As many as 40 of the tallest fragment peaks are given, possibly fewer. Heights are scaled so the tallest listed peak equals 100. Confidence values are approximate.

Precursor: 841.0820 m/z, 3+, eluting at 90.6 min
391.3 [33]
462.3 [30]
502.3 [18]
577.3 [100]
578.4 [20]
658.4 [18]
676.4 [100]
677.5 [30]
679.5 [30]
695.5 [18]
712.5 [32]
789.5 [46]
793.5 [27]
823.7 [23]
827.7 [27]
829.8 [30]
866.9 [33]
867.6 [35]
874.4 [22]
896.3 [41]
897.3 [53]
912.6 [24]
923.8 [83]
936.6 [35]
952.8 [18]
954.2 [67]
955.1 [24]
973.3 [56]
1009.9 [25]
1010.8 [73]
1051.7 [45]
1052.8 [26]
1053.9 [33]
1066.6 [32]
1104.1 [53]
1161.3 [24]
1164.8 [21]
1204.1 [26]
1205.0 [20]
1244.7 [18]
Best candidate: SLGVQNIEAC(cam)GDLLDFIVDASER (very high)
Chemical formula: C107H173N29O39S; Calculated mass: 2520.2166 Da; Precursor mass error: +3.0 ppm; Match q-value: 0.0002; Order not fixed by the main ion series: S1-L2, G3-I7, E8-A9, C10-D12, S21-R23
Peak assignments:
391.3,y3
462.3,y4
577.3,y5
676.4,y6
789.5,y7
936.6,y8
1051.7,y9
1164.8,y10
1161.3,y21²⁺
712.5,b7
912.6,b9
1244.7,b12
679.5,b13²⁺
793.5,b15²⁺
866.9,b16²⁺
923.8,b17²⁺
973.3,b18²⁺
658.4,y6-H2O
695.5,b7-NH3
578.4,y5 13C
677.5,y6 13C
1052.8,y9 13C

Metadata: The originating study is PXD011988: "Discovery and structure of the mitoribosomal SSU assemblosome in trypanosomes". organism=Trypanosoma brucei brucei TREU927. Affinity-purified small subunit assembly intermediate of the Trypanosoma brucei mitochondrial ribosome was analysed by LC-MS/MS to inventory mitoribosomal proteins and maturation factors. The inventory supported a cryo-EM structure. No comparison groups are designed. Sample conditions: strain: TREU927; material: affinity-purified mitoribosomal small subunit assembly intermediate. Protease for the digest: trypsin. The mass spectrometer used for acquisition was LTQ Orbitrap Elite. Expect fragment mass errors of up to 0.5 m/z.